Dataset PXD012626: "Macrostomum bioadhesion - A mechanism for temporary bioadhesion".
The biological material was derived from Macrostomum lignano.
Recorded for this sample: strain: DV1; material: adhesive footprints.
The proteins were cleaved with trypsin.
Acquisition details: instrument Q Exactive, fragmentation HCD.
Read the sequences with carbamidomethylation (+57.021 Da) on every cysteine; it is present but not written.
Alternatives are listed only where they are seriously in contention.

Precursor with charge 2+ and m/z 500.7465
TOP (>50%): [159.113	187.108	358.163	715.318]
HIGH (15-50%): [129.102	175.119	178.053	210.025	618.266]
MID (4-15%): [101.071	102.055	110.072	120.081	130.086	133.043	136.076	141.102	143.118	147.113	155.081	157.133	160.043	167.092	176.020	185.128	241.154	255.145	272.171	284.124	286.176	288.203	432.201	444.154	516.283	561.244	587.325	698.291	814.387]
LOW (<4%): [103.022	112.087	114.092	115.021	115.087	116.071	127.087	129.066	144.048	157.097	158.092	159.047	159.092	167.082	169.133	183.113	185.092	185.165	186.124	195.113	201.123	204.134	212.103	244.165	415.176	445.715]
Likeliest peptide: SVVPGECPR
Estimated confidence: secure
Other contenders: n/a
Modified residues: only the fixed ones
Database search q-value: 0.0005
Source protein: Kazal-like domain-containing protein (BOX15_Mlig009648g1, A0A267EZ13)
Species: Macrostomum lignano
Measured neutral mass: 999.478 Da
Order taken from the database: S1-V2
Peak assignments: y1+ = 175.119; y2+ = 272.171; y3+ = 432.201; y4+ = 561.244; y5+ = 618.266; y6+ = 715.318; y6++ = 358.163; y7+ = 814.387; b2+ = 187.108; b3+ = 286.176; y1-NH3+ = 158.092; y2-NH3+ = 255.145; y3-NH3+ = 415.176; y6-NH3+ = 698.291; a2+ = 159.113; int(PG-CO) = 127.087; int(PG) = 155.081; int(PGE) = 284.124; int(PGEC) = 444.154; imm. E = 102.055; imm. R-NH3 = 112.087; imm. C(cam) = 133.043